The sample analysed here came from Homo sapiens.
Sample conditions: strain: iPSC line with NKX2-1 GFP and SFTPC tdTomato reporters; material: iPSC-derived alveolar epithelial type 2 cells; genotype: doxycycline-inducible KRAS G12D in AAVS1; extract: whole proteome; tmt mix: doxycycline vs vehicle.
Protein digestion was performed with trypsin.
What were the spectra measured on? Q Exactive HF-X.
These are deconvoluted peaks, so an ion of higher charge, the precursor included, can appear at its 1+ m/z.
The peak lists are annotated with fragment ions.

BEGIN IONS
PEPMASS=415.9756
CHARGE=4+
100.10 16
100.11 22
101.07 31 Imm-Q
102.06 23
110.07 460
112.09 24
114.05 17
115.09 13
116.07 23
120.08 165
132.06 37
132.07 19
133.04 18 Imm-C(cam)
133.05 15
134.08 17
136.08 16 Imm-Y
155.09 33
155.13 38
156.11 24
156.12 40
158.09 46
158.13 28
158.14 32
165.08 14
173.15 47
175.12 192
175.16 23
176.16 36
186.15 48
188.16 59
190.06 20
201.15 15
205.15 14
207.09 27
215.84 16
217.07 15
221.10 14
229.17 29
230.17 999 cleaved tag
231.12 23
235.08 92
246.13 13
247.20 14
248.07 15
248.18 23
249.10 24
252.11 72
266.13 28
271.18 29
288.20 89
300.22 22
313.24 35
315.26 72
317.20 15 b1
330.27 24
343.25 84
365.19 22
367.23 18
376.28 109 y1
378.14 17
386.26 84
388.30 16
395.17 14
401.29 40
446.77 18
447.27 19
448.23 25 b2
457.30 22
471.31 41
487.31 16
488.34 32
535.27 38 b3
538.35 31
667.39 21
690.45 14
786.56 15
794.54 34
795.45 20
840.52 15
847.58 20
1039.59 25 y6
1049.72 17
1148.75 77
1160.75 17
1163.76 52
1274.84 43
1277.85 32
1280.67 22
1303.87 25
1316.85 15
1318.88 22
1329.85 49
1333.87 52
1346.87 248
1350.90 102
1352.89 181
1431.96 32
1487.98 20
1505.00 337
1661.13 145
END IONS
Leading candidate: [TMT6plex]-SMSSVYLQC[Carbamidomethyl]K[TMT6plex]
P(correct): 50%
Also possible: [TMT6plex]-MDRMMVEHLLR with an M+1 precursor (10%)
Different peptides fit this precursor.
Neutral mass: 1659.873 Da